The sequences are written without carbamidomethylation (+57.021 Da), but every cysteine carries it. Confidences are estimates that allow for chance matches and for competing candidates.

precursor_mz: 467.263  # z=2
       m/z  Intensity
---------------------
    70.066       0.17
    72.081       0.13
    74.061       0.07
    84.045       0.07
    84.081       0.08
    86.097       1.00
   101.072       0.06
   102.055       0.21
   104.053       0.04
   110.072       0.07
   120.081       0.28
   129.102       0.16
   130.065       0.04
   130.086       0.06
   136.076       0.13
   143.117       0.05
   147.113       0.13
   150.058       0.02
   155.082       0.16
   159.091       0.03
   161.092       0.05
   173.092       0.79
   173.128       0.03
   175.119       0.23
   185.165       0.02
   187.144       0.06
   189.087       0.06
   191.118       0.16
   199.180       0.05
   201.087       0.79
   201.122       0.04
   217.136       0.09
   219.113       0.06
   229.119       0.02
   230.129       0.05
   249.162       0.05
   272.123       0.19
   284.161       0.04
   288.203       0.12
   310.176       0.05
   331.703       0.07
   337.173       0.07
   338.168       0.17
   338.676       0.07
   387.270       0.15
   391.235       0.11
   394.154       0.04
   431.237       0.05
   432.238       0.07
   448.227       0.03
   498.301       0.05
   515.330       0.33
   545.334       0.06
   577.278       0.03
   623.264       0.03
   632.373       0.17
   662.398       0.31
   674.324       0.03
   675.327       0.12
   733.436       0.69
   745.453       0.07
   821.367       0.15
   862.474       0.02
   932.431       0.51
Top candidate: AEAFQVLR
Reliability: 99%
Modified residues: none; Calculated mass: 932.5080 Da; Bonds covered: 7 of 7; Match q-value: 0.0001
Identified fragments:
72.081: imm V
84.045: imm E-H2O
86.097: imm L/I
101.072: imm Q
102.055: imm E
120.081: imm F
173.092: a2+
175.119: y1+
191.118: AF-CO internal
201.087: b2+
219.113: AF internal
272.123: b3+
288.203: y2+
331.703: y5++
387.270: y3+
498.301: y4-NH3+
515.330: y4+
662.398: y5+
733.436: y6+
862.474: y7+

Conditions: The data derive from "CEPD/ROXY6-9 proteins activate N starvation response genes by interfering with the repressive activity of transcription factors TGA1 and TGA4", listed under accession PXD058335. The material is from Arabidopsis thaliana. Experimental condition: strain: Col-0; material: root; treatment: biotin 150 µM, 1 h; extract: streptavidin pull-down of biotinylated proteins. Proteins were proteolysed with trypsin. Data acquired on Q Exactive HF. Processing: isotope clusters collapsed and converted to charge 1; other peaks left as measured.